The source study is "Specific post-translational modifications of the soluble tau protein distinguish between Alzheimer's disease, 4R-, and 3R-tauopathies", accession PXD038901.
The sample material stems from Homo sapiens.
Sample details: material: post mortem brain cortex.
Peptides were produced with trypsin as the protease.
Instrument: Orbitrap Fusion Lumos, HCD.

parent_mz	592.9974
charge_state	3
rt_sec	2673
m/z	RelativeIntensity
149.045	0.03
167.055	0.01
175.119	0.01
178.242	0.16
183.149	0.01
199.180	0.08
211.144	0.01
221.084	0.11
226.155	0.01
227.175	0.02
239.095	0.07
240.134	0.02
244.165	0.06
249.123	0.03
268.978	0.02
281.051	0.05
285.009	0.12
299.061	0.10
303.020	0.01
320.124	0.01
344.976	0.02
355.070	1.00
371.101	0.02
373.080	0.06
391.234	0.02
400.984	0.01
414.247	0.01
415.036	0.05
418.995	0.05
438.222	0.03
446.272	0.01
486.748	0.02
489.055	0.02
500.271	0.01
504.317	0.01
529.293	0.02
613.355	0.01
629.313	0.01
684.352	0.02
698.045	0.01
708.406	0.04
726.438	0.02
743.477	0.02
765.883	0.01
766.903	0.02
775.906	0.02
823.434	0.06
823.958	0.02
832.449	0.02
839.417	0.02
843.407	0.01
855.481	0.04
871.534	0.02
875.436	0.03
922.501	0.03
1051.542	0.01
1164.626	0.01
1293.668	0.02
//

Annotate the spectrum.
199.180: a2 | 226.155: y2-H2O | 227.175: b2 | 244.165: y2 | 391.234: y3 | 504.317: y4 | 613.355: b5 | 708.406: y6 | 726.438: b6 | 766.903: y13-H2O++ | 775.906: y13++ | 823.434: y7 | 832.449: y14++ | 855.481: b7 | 922.501: y8 | 1051.542: y9 | 1164.626: y10 | 1293.668: y11

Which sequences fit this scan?
IIEKEIEVDGFLFPK (99%)

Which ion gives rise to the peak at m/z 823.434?
Identity of m/z 823.434: y7 - the last 7 residues (DGFLFPK), charge 1+.

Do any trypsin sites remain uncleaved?
Missed cleavage count: 1; located after K4.